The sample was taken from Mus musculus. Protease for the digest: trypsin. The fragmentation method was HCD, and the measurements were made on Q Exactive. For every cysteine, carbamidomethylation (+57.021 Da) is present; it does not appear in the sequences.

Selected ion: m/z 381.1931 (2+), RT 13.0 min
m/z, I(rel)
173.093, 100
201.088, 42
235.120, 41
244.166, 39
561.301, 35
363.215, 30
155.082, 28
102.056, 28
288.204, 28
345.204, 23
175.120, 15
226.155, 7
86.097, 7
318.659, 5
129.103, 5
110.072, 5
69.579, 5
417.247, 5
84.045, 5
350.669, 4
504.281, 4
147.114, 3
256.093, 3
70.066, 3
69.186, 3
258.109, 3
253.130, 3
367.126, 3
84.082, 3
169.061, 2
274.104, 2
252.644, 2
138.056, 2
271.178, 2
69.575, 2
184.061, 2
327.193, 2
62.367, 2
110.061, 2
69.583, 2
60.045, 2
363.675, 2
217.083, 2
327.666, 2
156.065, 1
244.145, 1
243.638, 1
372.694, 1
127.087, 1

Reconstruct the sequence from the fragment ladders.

Precursor m/z 381.1931 at 2+ works out to 760.372 Da neutral mass.

y ladder (C-terminus first), start = water + proton (19.018):
y1 175.120: +156.102 = R
y2 288.204: +113.084 = L/I
y3 417.247: +129.043 = E
y4 504.281: +87.034 = S
y5 561.301: +57.020 = G
How far from the last y ion to MH+? 200.08 = a gap consistent with A + E

Reading from the N-terminal end, the b series starts at a proton (1.007):
b2 201.088: +200.081 = a gap consistent with A + E
b3 258.109: +57.021 = G

Result: <200.081>GSELR, incomplete where a mass is shown. L is written for L/I.

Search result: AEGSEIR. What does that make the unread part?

AE weighs 200.080, for the gap of 200.081.
The whole peptide comes to 760.372 Da, against 760.372 measured.

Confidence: very strong, 98%
Fragment ions: 173.093 is a2 | 201.088 is b2 | 561.301 is y5 | 102.056 is Imm-E | 288.204 is y2 | 175.120 is y1 | 86.097 is Imm-L/I | 417.247 is y3 | 84.045 is Imm-E-H2O | 504.281 is y4 | 256.093 is int(EGS-H2O) | 258.109 is b3 | 274.104 is int(EGS) | 252.644 is y4^2 | 271.178 is y2-NH3 | 60.045 is Imm-S | 217.083 is int(SE) | 243.638 is y4-H2O^2